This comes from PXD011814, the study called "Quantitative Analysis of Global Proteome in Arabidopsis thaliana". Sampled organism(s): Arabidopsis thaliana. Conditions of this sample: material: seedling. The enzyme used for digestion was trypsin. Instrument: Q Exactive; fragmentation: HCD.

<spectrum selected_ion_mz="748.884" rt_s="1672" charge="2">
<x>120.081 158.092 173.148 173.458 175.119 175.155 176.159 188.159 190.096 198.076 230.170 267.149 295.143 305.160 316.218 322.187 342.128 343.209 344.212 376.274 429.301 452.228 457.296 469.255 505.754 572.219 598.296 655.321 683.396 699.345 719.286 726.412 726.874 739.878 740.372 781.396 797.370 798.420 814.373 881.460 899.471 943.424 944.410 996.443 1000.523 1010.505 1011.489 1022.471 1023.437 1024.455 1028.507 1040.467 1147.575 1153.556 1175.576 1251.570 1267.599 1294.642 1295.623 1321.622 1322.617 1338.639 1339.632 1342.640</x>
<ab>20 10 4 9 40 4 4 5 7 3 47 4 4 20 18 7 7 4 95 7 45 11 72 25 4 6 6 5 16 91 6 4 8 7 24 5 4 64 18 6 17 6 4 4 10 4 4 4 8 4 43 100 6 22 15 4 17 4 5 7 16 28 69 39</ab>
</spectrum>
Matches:
* [TMT6plex]-NLPEDTEFFR [confident]
Share of listed intensity explained: 75%; Observed mass: 1495.753 Da; Order taken from the database: P3-E4
Fragment assignments: 120.08 immonium F, 158.09 y1-NH3, 175.12 y1, 230.17 cleaved tag, 267.15 int FF-CO, 295.14 int FF, 305.16 y2-NH3, 316.22 a1, 322.19 y2, 342.13 int PED, 344.21 b1, 429.30 a2, 452.23 y3-NH3, 457.30 b2, 469.26 y3, 572.22 int PEDTE, 598.30 y4, 683.40 b4, 699.35 y5, 719.29 int PEDTEF, 739.88 precursor-H2O²⁺, 740.37 precursor-NH3²⁺, 781.40 b5-NH3, 798.42 b5, 814.37 y6, 881.46 b6-H2O, 899.47 b6, 1010.51 b7-H2O, 1011.49 b7-NH3, 1023.44 y8-NH3, 1028.51 b7, 1040.47 y8, 1147.58 a8, 1153.56 y9, 1175.58 b8